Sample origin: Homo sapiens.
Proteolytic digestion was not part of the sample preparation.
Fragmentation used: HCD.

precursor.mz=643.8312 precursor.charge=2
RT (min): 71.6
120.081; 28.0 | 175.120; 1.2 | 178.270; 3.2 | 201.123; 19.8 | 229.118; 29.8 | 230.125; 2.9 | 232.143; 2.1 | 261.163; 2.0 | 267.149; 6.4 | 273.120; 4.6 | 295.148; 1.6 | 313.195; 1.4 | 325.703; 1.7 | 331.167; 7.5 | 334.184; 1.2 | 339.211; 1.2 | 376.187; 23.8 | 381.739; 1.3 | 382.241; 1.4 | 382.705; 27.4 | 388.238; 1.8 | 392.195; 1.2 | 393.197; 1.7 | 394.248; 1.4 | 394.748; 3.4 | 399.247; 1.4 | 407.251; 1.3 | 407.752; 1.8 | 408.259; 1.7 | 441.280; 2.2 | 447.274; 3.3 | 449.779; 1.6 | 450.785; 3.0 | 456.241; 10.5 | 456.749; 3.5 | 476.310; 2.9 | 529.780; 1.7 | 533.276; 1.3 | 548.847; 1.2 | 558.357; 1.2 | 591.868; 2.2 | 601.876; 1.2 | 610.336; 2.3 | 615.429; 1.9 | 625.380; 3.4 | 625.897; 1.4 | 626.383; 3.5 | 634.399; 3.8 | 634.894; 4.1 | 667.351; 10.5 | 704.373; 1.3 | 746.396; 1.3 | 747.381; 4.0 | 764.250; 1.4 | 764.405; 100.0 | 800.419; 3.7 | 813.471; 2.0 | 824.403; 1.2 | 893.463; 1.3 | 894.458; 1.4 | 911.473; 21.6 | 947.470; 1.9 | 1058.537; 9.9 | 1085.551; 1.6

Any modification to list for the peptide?
No, there is none to report.

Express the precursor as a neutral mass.
1285.648 Da, found by subtracting 1.00728 from the m/z and multiplying the difference by 2.

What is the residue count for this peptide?
Length: 11 residues.

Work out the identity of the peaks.
y1 = 175.120, y2 = 232.143, y4 = 447.274, y5 = 610.336, y6 = 667.351, y6++ = 334.184, y7 = 764.405, y7++ = 382.705, y8 = 911.473, y8++ = 456.241, y9 = 1058.537, y9++ = 529.780, b2 = 229.118, b3 = 376.187, y7-H2O = 746.396, y7-NH3 = 747.381, y8-H2O = 893.463, y8-NH3 = 894.458, a2 = 201.123, internal-FFP = 392.195, internal-PGYSK = 533.276, imm. F = 120.081

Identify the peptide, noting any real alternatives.
DLFFPGYSKGR, probability 0.99